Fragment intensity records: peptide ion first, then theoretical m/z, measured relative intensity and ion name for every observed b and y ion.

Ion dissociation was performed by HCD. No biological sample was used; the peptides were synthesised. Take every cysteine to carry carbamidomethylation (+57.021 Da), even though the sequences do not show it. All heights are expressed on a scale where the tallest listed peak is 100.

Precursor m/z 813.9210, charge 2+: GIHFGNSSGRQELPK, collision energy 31
[147.113,13] y1
[244.166,100] y2
[308.172,95] b3
[357.250,17] y3
[455.240,22] b4
[512.262,11] b5
[626.305,7] b6
[635.800,62] b12^2
[660.339,13] y12^2
[692.342,78] b13^2
[713.337,7] b7
[728.868,89] y13^2
[740.868,12] b14^2
[785.410,7] y14^2
[827.473,6] y7
[914.505,10] y8
[1001.537,14] y9
[1013.491,5] b10
[1115.580,15] y10
[1172.602,69] y11
[1270.592,35] b12
[1319.670,62] y12
[1383.676,63] b13

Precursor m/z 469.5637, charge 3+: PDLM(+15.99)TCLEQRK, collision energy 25
[147.113,3] y1
[213.087,16] b2
[216.140,5] y3^2
[280.661,2] y4^2
[303.214,2] y2
[326.171,5] b3
[337.203,3] y5^2
[417.219,4] y6^2
[431.272,12] y3
[467.742,11] y7^2
[473.206,7] b4
[541.260,16] y8^2
[560.315,24] y4
[574.254,4] b5
[597.802,54] y9^2
[630.789,4] b10^2
[655.316,100] y10^2
[673.399,14] y5
[734.285,8] b6
[833.430,4] y6
[847.369,2] b7
[934.477,5] y7
[976.411,1] b8

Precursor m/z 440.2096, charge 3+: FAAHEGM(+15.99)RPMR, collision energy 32
[175.119,69] y1
[219.113,65] b2
[290.150,3] b3
[382.189,28] y6^2
[427.209,3] b4
[446.710,53] y7^2
[507.235,3] b9^2
[515.240,44] y8^2
[550.758,100] y9^2
[586.277,66] y10^2

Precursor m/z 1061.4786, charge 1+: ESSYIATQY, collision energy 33
[182.081,16] y1
[217.082,31] b2
[304.114,100] b3
[310.140,58] y2
[411.187,27] y3
[467.177,89] b4
[482.225,7] y4
[580.261,33] b5
[595.309,4] y5
[651.298,15] b6
[752.346,4] b7

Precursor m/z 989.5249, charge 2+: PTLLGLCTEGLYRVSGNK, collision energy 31
[147.113,5] y1
[199.108,56] b2
[261.156,4] y2
[312.192,100] b3
[318.177,14] y3
[405.209,21] y4
[425.276,38] b4
[482.297,31] b5
[504.278,8] y5
[595.381,18] b6
[660.379,17] y6
[692.338,7] y12^2
[755.412,6] b7
[777.391,20] y14^2
[823.442,20] y7
[833.933,31] y15^2
[890.475,28] y16^2
[916.472,5] b17^2
[940.999,19] y17^2
[993.548,62] y9
[1122.590,20] y10
[1223.638,43] y11
[1383.669,52] y12
[1496.753,13] y13
[1553.774,61] y14
[1666.858,8] y15

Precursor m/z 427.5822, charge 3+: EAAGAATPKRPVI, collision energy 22
[132.102,1] y1
[201.087,2] b2
[272.124,1] b3
[328.223,1] y3
[355.240,3] y6^2
[405.763,5] y7^2
[441.282,13] y8^2
[476.801,23] y9^2
[505.311,100] y10^2
[540.830,64] y11^2
[576.348,5] y12^2
[612.419,1] y5
[709.472,3] y6
[810.520,1] y7

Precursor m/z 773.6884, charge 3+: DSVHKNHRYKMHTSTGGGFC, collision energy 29
[179.048,100] y1
[203.066,2] b2
[326.117,16] y2
[383.138,2] y3
[439.194,7] b4
[487.749,3] b8^2
[497.181,3] y5
[567.289,5] b5
[598.229,3] y6
[633.329,2] b10^2
[681.331,3] b6
[685.261,3] y7
[698.849,2] b11^2
[751.337,3] y13^2
[767.378,9] b12^2
[786.309,3] y8
[817.902,6] b13^2
[818.390,7] b7
[861.418,6] b14^2
[876.888,4] y15^2
[911.942,6] b15^2
[923.368,2] y9
[940.453,8] b16^2
[940.936,15] y16^2
[968.963,7] b17^2
[997.474,43] b18^2
[1009.465,9] y17^2
[1071.008,44] b19^2

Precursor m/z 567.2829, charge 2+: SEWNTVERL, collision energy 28
[132.102,2] y1
[217.082,47] b2
[288.203,12] y2
[403.161,11] b3
[417.246,26] y3
[459.246,17] y7^2
[501.736,2] b8^2
[516.314,36] y4
[517.204,5] b4
[617.362,58] y5
[618.252,3] b5
[731.405,100] y6
[917.484,86] y7
[1002.464,1] b8
[1046.526,1] y8

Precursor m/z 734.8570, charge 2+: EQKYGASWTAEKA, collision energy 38
[218.150,100] y2
[258.108,31] b2
[347.193,19] y3
[418.230,31] y4
[519.277,28] y5
[549.267,22] b4
[606.306,9] y11^2
[705.357,12] y6
[792.389,18] y7
[920.447,38] y9
[1083.510,38] y10
[1211.605,17] y11